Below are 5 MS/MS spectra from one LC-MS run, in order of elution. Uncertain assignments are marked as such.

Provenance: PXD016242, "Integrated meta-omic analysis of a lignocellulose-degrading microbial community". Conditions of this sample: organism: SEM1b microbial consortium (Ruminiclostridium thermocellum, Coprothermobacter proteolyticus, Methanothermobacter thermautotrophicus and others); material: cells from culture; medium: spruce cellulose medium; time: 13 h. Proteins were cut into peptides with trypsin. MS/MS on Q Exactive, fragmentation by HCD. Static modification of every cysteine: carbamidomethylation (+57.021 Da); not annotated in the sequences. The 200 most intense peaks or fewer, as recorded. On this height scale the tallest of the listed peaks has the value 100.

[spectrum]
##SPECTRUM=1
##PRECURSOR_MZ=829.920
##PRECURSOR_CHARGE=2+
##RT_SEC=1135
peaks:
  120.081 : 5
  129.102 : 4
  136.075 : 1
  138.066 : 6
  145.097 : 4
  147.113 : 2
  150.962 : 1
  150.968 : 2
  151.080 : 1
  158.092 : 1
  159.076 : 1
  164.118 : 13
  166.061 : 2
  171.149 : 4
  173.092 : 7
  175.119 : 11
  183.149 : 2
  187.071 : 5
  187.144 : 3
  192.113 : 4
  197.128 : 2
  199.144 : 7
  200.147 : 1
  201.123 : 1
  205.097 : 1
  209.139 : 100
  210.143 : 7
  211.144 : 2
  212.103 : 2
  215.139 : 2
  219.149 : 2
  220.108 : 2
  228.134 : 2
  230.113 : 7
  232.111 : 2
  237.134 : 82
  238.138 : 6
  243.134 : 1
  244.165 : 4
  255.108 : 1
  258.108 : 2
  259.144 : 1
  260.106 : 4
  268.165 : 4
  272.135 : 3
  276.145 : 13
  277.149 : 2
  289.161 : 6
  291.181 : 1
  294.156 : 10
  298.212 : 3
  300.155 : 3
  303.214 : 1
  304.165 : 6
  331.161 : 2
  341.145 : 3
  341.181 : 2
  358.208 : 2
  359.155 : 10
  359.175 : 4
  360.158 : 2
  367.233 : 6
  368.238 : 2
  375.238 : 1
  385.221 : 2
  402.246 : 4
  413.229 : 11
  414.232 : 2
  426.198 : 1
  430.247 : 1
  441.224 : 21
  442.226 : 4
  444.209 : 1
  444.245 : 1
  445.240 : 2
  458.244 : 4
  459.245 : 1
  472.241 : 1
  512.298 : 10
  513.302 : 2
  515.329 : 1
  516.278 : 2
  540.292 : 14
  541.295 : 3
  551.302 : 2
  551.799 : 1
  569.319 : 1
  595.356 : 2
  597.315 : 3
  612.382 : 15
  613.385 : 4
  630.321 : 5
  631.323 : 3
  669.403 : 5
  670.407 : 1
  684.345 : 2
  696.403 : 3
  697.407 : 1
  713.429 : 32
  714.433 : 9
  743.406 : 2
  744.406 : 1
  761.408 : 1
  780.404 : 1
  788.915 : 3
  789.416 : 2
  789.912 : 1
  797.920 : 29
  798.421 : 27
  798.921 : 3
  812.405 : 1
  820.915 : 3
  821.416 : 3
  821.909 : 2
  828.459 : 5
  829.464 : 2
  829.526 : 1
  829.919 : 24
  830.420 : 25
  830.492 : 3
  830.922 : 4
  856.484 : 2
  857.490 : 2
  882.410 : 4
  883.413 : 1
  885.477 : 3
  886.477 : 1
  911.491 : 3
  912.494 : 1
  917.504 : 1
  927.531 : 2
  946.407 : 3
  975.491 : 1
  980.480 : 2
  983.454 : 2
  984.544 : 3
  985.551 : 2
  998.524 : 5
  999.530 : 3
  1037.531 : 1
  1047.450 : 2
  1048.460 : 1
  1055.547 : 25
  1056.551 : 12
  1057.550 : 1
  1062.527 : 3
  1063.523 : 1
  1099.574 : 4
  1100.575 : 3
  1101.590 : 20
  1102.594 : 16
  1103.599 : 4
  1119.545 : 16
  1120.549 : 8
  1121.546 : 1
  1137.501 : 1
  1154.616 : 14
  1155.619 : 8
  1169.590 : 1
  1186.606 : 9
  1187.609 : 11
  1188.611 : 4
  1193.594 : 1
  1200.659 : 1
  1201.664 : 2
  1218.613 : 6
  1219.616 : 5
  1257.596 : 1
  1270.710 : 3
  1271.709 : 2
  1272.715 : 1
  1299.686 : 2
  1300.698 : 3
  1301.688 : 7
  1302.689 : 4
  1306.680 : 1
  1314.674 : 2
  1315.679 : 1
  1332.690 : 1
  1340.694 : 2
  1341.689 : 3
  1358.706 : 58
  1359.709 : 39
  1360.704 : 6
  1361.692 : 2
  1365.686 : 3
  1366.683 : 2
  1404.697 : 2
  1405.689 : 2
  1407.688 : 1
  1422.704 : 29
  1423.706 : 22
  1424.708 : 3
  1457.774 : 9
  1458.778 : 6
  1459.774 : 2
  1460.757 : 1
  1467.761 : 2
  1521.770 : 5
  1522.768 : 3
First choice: TAGEISDGALINASNPK picked at isotope +1
Confidence: 90%
Runners-up: none
Interpreted peaks:
129.102,y1-H2O
145.097,a2
147.113,y1
173.092,b2
212.103,b3-H2O
230.113,b3
244.165,y2
331.161,a4
341.145,b4-H2O
341.181,y3-NH3
358.208,y3
359.155,b4
360.158,b4 13C
444.245,a5
445.240,y4
472.241,b5
516.278,y5
630.321,y6
631.323,y6 13C
743.406,y7
744.406,y7 13C
820.915,prec-NH3++
821.416,prec-NH3++ 13C
856.484,y8
857.490,y8 13C
927.531,y9
984.544,y10
985.551,y10 13C
1099.574,y11
1100.575,y11 13C
1186.606,y12
1187.609,y12 13C
1188.611,y12 13C2
1299.686,y13
1300.698,y13 13C

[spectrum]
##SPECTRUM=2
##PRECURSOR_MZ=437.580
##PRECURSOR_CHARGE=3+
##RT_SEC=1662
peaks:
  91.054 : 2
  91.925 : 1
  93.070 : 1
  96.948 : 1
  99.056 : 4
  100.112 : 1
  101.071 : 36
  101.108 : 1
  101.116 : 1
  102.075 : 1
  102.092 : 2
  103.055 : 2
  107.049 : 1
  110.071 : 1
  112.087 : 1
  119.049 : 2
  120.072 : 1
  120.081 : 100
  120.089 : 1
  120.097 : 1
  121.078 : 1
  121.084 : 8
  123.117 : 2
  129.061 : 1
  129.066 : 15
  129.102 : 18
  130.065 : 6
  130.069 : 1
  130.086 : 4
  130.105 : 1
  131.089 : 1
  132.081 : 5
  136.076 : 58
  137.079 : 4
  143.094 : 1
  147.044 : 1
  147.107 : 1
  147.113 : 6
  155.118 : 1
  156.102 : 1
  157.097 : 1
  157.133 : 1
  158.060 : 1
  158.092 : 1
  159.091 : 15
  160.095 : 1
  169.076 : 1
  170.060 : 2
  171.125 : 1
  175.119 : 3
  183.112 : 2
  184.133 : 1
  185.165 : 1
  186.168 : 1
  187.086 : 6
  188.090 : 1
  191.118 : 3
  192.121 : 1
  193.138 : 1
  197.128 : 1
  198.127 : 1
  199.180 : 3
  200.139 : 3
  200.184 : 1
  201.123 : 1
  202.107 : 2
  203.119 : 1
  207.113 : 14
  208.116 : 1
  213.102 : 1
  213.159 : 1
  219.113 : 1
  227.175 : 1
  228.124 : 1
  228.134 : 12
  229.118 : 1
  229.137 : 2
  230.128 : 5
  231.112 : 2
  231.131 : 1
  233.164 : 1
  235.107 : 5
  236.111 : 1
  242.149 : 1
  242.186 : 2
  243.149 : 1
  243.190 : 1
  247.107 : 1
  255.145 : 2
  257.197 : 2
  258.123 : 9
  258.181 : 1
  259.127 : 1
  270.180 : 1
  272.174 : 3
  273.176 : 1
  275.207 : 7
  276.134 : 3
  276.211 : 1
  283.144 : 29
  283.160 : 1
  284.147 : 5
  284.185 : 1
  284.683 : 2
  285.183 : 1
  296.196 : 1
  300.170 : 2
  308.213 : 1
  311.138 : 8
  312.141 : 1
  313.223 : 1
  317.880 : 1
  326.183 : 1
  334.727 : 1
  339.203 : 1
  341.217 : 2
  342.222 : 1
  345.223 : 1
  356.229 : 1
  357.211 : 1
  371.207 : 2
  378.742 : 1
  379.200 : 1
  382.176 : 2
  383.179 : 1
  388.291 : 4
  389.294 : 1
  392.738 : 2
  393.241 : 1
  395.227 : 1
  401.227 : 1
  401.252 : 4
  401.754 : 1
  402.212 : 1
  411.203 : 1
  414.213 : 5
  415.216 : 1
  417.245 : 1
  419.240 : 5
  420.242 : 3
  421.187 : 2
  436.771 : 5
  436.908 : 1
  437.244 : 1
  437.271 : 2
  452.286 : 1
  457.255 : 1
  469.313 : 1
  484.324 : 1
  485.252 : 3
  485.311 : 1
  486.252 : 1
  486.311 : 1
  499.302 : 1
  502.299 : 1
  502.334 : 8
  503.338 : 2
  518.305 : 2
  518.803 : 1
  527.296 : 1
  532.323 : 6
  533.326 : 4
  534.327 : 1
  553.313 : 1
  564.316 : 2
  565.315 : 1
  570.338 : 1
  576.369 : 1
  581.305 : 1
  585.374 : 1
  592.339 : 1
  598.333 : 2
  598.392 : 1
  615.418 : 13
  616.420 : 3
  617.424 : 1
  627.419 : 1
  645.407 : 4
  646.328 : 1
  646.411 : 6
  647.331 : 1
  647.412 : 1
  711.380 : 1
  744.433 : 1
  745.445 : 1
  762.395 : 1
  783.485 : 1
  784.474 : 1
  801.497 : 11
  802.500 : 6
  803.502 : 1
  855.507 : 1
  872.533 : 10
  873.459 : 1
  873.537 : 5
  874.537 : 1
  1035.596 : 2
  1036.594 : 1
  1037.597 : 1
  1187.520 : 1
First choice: GAFYAWLNIKK
Confidence: 99%
Runners-up: none
Interpreted peaks:
101.071,a2
101.108,imm(K)
102.075,a2 13C
120.081,imm(F)
129.066,b2
129.102,y1-H2O
130.069,b2 13C
130.086,y1-NH3
131.089,y1-NH3 13C
136.076,imm(Y)
137.079,imm(Y) 13C
147.113,y1
159.091,imm(W)
160.095,imm(W) 13C
191.118,internal-AF-CO
192.121,internal-AF-CO 13C
200.139,internal-LN-CO
207.113,internal-YA-CO
208.116,internal-YA-CO 13C
219.113,internal-AF
228.134,internal-LN
229.137,internal-LN 13C
235.107,internal-YA
236.111,internal-YA 13C
242.186,internal-IK
243.190,internal-IK 13C
257.197,y2-H2O
258.123,b3-H2O
258.181,y2-NH3
259.127,b3-H2O 13C
272.174,internal-WL-CO
273.176,internal-WL-CO 13C
275.207,y2
276.134,b3
276.211,y2 13C
283.144,internal-FY-CO
284.147,internal-FY-CO 13C
300.170,internal-WL
308.213,y5++
311.138,internal-FY
312.141,internal-FY 13C
341.217,internal-LNI
342.222,internal-LNI 13C
356.229,internal-NIK
371.207,internal-AWL
382.176,internal-AFY
383.179,internal-AFY 13C
388.291,y3
389.294,y3 13C
392.738,y6-NH3++
393.241,y6-NH3++ 13C
401.252,y6++
401.754,y6++ 13C
414.213,internal-WLN
415.216,internal-WLN 13C
421.187,b4-H2O
469.313,internal-LNIK
484.324,y4-H2O
485.252,internal-AWLN
485.311,y4-NH3
486.252,internal-AWLN 13C
486.311,y4-NH3 13C
502.334,y4
503.338,y4 13C
518.305,y8++
518.803,y8++ 13C
527.296,internal-WLNI
598.392,y5-NH3
615.418,y5
616.420,y5 13C
617.424,y5 13C2
784.474,y6-NH3
801.497,y6
802.500,y6 13C
803.502,y6 13C2
855.507,y7-NH3
872.533,y7
873.537,y7 13C
874.537,y7 13C2
1035.596,y8
1036.594,y8 13C
1037.597,y8 13C2

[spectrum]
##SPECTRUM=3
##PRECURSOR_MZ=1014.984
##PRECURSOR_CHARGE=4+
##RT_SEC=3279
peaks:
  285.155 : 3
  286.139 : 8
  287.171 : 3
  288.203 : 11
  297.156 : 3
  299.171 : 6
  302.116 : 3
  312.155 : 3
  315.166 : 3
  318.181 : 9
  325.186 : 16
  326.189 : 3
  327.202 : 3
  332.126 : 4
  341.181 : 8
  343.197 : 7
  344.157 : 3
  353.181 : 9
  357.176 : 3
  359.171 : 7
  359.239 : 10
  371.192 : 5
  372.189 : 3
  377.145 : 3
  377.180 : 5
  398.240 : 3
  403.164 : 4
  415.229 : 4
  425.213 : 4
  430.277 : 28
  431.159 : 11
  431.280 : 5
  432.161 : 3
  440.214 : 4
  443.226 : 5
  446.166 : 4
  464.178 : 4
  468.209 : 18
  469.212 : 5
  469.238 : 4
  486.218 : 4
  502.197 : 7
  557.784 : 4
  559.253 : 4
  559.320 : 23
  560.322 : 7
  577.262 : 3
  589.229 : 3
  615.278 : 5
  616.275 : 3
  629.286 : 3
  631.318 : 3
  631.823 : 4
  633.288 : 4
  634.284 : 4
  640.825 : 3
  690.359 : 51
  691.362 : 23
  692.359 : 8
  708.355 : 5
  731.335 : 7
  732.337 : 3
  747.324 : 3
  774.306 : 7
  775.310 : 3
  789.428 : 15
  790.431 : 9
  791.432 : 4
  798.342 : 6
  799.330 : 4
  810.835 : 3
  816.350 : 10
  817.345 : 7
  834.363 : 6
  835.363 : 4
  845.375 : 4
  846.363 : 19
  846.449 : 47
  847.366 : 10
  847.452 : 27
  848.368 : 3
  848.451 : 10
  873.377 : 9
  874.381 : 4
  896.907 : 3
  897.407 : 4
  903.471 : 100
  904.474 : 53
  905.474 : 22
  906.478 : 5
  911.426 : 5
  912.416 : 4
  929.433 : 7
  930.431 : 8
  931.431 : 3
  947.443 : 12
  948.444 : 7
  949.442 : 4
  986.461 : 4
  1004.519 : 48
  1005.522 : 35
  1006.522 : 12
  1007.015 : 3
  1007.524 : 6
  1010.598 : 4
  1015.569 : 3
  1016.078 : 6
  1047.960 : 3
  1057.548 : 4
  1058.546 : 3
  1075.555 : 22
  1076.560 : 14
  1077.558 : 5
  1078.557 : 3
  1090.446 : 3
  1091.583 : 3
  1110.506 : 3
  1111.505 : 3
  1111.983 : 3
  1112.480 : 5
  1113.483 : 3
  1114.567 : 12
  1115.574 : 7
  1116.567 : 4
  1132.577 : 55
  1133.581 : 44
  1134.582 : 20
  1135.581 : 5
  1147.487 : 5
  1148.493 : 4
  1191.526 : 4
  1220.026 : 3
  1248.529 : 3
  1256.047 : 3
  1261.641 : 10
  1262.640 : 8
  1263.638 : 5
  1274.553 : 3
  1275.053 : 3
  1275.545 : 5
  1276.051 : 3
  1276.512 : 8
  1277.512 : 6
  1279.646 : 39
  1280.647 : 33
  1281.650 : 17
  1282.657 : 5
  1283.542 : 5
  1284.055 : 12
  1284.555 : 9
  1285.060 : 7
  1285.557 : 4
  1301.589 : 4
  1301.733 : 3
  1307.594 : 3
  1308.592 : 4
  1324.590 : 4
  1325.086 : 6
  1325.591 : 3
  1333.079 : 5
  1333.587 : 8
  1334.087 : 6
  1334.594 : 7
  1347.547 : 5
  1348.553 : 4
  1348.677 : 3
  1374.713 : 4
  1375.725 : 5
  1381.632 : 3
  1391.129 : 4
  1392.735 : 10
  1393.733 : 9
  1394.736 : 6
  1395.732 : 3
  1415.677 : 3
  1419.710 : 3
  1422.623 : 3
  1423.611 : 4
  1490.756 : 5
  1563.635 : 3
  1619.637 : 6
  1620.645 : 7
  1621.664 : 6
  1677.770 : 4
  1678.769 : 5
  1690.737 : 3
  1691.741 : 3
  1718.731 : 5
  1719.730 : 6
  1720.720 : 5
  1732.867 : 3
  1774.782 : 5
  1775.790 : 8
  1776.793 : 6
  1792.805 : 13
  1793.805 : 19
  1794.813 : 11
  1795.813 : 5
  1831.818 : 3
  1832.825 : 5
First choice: EAGIDFVN(deam)LPDEEFDDPMGEASGAGVIFGATGGVMEAALR picked at isotope +1
Confidence: 60%
Runners-up: EAGIDFVNLPDEEFDDPMGEASGAGVIFGATGGVMEAALR picked at isotope +2 (prob. 30%)
Either deamidation, or the instrument picked a heavier isotope.
Interpreted peaks for the first candidate:
285.155,internal-GAGV
286.139,internal-GID
288.203,y2
315.166,internal-TGGV
318.181,internal-IFG
332.126,internal-MEA
343.197,a4
353.181,b4-H2O
357.176,internal-AGID
359.239,y3
371.192,b4
377.180,internal-FGAT
403.164,internal-MEAA
430.277,y4
431.280,y4 13C
468.209,b5-H2O
469.212,b5-H2O 13C
486.218,b5
557.784,y12-H2O++
559.320,y5
560.322,y5 13C
615.278,b6-H2O
631.318,y13-H2O++
631.823,y13-H2O++ 13C
633.288,b6
690.359,y6
691.362,y6 13C
692.359,y6 13C2
789.428,y7
790.431,y7 13C
791.432,y7 13C2
846.449,y8
847.452,y8 13C
848.451,y8 13C2
903.471,y9
904.474,y9 13C
905.474,y9 13C2
906.478,y9 13C3
1004.519,y10
1005.522,y10 13C
1006.522,y10 13C2
1007.524,y10 13C3
1057.548,y11-H2O
1058.546,y11-H2O 13C
1075.555,y11
1076.560,y11 13C
1077.558,y11 13C2
1078.557,y11 13C3
1114.567,y12-H2O
1115.574,y12-H2O 13C
1132.577,y12
1133.581,y12 13C
1134.582,y12 13C2
1135.581,y12 13C3
1261.641,y13-H2O
1262.640,y13-H2O 13C
1263.638,y13-H2O 13C2
1279.646,y13
1280.647,y13 13C
1281.650,y13 13C2
1282.657,y13 13C3
1301.589,b12
1374.713,y14-H2O
1375.725,y14-H2O 13C
1392.735,y14
1393.733,y14 13C
1394.736,y14 13C2
1395.732,y14 13C3

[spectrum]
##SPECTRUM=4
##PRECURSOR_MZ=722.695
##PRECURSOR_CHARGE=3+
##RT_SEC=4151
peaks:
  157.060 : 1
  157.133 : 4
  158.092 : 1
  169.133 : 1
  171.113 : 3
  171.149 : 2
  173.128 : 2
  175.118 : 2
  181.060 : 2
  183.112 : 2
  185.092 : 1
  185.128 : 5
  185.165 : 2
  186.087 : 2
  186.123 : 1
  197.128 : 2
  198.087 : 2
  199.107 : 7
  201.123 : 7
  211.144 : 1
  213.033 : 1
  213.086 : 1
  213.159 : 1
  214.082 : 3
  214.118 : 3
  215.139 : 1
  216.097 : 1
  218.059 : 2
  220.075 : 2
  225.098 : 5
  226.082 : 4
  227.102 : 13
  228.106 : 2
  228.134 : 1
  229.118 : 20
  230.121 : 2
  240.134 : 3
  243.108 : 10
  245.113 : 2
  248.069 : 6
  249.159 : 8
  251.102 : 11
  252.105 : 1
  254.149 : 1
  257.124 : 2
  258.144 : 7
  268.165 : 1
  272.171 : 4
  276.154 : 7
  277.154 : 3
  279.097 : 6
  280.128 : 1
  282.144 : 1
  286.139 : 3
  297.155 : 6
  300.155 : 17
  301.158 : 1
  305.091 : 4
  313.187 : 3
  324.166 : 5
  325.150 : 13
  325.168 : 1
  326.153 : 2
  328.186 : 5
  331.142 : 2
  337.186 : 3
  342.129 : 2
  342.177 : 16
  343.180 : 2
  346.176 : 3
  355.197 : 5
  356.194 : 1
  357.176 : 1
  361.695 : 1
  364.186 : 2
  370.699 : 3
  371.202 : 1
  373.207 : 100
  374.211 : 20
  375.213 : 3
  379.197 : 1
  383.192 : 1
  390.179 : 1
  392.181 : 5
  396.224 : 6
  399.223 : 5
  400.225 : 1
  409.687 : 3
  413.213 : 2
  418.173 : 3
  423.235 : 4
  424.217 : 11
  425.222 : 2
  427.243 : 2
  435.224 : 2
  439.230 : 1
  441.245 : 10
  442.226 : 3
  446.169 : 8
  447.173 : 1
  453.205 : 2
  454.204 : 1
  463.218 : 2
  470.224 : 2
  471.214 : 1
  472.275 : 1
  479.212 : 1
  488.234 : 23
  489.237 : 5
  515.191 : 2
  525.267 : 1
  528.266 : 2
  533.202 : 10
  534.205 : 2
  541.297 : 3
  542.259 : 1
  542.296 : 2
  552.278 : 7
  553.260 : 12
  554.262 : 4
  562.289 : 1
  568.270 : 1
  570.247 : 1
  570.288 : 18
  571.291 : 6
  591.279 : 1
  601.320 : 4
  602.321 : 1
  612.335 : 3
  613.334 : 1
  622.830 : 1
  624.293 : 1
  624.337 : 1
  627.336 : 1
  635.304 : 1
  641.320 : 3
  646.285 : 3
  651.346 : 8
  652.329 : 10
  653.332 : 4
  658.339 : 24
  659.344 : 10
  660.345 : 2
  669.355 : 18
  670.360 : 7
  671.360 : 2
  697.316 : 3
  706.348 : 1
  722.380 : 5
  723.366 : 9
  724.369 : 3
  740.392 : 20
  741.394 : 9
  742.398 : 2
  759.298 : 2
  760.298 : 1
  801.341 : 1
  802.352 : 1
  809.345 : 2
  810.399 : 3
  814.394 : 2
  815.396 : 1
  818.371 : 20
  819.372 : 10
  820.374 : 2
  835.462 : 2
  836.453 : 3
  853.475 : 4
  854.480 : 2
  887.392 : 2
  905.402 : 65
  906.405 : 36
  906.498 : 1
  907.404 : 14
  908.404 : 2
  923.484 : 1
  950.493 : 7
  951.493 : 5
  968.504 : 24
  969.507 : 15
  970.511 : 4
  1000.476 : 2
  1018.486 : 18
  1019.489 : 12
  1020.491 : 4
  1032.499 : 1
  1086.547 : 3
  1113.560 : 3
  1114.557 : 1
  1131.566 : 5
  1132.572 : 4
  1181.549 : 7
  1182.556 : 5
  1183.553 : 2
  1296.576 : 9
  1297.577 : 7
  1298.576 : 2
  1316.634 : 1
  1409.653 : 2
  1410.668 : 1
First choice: QNVIEVALDYLSCGIDPEK picked at isotope +3
Confidence: 60%
Runners-up: QNIVEVALDYLSCGIDPEK picked at isotope +3 (prob. 15%); something else (prob. 25%)
The peaks leave doubt about the order of one residue pair.
Interpreted peaks for the first candidate:
157.133,internal-AL-CO
171.113,internal-VA
173.128,internal-LS-CO
183.112,internal-LS-H2O
185.092,internal-DP-CO
185.128,internal-AL
185.165,internal-VI-CO
186.123,internal-NV-CO
199.107,internal-PE-CO
201.123,internal-LS
213.086,internal-DP
213.159,internal-VI
214.118,internal-NV
218.059,internal-CG
220.075,internal-SC-CO
225.098,b2-H2O
226.082,b2-NH3
227.102,internal-PE
228.106,internal-PE 13C
229.118,internal-EV
230.121,internal-EV 13C
243.108,b2
248.069,internal-SC
249.159,internal-YL-CO
251.102,internal-DY-CO
252.105,internal-DY-CO 13C
258.144,y2-H2O
276.154,y2
277.154,internal-YL
279.097,internal-DY
282.144,internal-EVA-H2O
286.139,internal-GID
300.155,internal-EVA
301.158,internal-EVA 13C
305.091,internal-SCG
324.166,b3-H2O
325.150,b3-NH3
325.168,b3-H2O 13C
326.153,b3-NH3 13C
331.142,internal-CGI
342.129,internal-DPE
342.177,b3
343.180,b3 13C
346.176,internal-YLS-H2O
355.197,y3-H2O
364.186,internal-YLS
373.207,y3
374.211,y3 13C
375.213,y3 13C2
383.192,internal-GIDP
392.181,internal-LDY
399.223,internal-VALD
400.225,internal-VALD 13C
409.687,y7++
418.173,internal-LSCG
446.169,internal-CGID
447.173,internal-CGID 13C
453.205,y8++
463.218,internal-ALDY
470.224,y4-H2O
479.212,internal-DYLS
488.234,y4
489.237,y4 13C
591.279,y10++
601.320,y5
602.321,y5 13C
658.339,y6
659.344,y6 13C
660.345,y6 13C2
801.341,y7-NH3
818.371,y7
819.372,y7 13C
820.374,y7 13C2
887.392,y8-H2O
905.402,y8
906.405,y8 13C
907.404,y8 13C2
908.404,y8 13C3
1000.476,y9-H2O
1018.486,y9
1019.489,y9 13C
1020.491,y9 13C2
1181.549,y10
1182.556,y10 13C
1183.553,y10 13C2
1296.576,y11
1297.577,y11 13C
1298.576,y11 13C2
1409.653,y12
1410.668,y12 13C

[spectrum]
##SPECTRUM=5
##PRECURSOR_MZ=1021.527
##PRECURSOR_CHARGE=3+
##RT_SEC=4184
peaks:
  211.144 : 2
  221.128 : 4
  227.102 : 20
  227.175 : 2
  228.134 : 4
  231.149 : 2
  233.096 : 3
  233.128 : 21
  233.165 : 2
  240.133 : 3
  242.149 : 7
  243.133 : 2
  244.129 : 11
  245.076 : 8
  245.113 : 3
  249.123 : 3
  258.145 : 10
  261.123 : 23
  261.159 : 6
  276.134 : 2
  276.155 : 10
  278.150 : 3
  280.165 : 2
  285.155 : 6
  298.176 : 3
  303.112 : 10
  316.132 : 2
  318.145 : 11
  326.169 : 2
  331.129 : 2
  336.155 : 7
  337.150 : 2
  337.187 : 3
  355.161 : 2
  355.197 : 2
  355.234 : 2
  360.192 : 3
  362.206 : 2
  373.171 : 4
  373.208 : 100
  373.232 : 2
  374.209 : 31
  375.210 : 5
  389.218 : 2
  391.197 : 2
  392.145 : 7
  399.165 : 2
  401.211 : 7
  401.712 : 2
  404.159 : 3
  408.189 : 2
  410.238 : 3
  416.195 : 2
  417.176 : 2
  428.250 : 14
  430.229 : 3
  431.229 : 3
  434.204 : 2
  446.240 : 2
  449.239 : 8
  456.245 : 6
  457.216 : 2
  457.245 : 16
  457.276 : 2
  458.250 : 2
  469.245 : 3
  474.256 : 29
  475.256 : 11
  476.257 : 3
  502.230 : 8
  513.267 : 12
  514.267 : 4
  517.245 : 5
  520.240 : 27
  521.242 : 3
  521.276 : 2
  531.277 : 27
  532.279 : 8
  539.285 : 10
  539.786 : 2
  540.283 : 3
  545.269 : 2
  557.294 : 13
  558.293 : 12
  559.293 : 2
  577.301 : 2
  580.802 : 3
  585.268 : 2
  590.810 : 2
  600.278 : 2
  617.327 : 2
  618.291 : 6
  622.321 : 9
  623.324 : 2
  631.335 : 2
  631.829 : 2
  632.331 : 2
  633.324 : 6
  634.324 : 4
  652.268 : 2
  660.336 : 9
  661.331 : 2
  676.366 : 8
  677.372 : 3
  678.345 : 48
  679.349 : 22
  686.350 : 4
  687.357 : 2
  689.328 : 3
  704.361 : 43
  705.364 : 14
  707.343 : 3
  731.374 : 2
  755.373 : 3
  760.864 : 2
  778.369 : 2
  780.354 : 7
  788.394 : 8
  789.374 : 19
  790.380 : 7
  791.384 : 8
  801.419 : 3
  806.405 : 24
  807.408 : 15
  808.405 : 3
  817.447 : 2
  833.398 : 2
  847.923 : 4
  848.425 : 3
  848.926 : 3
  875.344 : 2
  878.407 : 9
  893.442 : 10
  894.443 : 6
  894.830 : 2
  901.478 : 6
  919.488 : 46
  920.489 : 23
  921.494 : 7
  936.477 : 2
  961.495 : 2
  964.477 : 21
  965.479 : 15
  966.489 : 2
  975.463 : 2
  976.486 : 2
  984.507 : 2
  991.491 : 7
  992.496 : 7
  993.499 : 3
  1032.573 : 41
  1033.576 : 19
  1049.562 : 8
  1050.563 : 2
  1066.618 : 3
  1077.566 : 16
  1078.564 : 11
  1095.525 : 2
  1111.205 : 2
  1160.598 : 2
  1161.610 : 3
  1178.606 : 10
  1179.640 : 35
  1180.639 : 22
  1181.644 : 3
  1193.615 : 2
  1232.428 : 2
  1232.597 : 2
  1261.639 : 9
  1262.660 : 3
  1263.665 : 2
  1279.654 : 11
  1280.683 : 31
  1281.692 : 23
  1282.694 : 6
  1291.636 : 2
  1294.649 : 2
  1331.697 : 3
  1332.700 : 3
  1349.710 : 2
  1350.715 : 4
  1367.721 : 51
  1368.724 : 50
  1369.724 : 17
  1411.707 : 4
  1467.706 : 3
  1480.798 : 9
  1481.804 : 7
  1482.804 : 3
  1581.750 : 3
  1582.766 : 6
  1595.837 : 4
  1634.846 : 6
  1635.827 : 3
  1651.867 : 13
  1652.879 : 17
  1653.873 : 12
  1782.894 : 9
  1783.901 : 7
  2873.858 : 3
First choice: ALKDEFPYLTTMGNLSTFLLQFGTPEK picked at isotope +1
Confidence: 99%
Runners-up: none
Interpreted peaks:
221.128,internal-TF-CO
227.102,internal-PE
227.175,internal-LL
228.134,internal-NL
233.096,internal-TM
233.128,internal-PY-CO
233.165,internal-FL-CO
242.149,internal-LQ
244.129,internal-KD
245.076,internal-DE
249.123,internal-TF
258.145,y2-H2O
261.123,internal-PY
261.159,internal-FL
276.134,internal-QF
276.155,y2
285.155,internal-GNL
303.112,internal-MGN
318.145,internal-STF-H2O
336.155,internal-STF
355.161,internal-KDE-H2O
355.197,y3-H2O
355.234,internal-LLQ
362.206,internal-TFL
373.171,internal-KDE
373.208,y3
374.209,internal-PYL
375.210,internal-PYL 13C
389.218,internal-LQF
392.145,internal-DEF
401.211,b7++
401.712,b7++ 13C
404.159,internal-TMGN
408.189,internal-FPY
410.238,b4-H2O
416.195,internal-MGNL
428.250,b4
434.204,internal-QFGT
446.240,internal-LQFG
449.239,internal-LSTF
456.245,y4-H2O
474.256,y4
475.256,internal-PYLT
476.257,internal-PYLT 13C
513.267,y5-H2O
514.267,y5-H2O 13C
520.240,internal-KDEF
521.242,internal-KDEF 13C
521.276,internal-FPYL
531.277,y5
532.279,y5 13C
539.285,b9++
539.786,b9++ 13C
557.294,b5
558.293,b5 13C
559.293,b5 13C2
580.802,b10-H2O++
660.336,y6-H2O
676.366,a6
677.372,a6 13C
678.345,y6
679.349,y6 13C
686.350,b6-H2O
687.357,b6-H2O 13C
704.361,b6
705.364,b6 13C
707.343,internal-PYLTTM
788.394,y7-H2O
789.374,y7-NH3
790.380,y7-NH3 13C
791.384,b14++
801.419,b7
806.405,y7
807.408,y7 13C
808.405,y7 13C2
847.923,b15++
848.425,b15++ 13C
848.926,b15++ 13C2
901.478,y8-H2O
919.488,y8
920.489,y8 13C
921.494,y8 13C2
936.477,a8
964.477,b8
965.479,b8 13C
966.489,b8 13C2
1032.573,y9
1033.576,y9 13C
1049.562,a9
1050.563,a9 13C
1077.566,b9
1078.564,b9 13C
1160.598,b10-H2O
1161.610,b10-H2O 13C
1178.606,b10
1179.640,y10
1180.639,y10 13C
1181.644,y10 13C2
1261.639,b11-H2O
1279.654,b11
1280.683,y11
1281.692,y11 13C
1282.694,y11 13C2
1294.649,b23++
1349.710,y12-H2O
1350.715,y12-H2O 13C
1367.721,y12
1368.724,y12 13C
1369.724,y12 13C2
1467.706,b13
1480.798,y13
1481.804,y13 13C
1482.804,y13 13C2
1581.750,b14
1582.766,b14 13C
1634.846,y15-NH3
1651.867,y15
1652.879,y15 13C
1653.873,y15 13C2
1782.894,y16
1783.901,y16 13C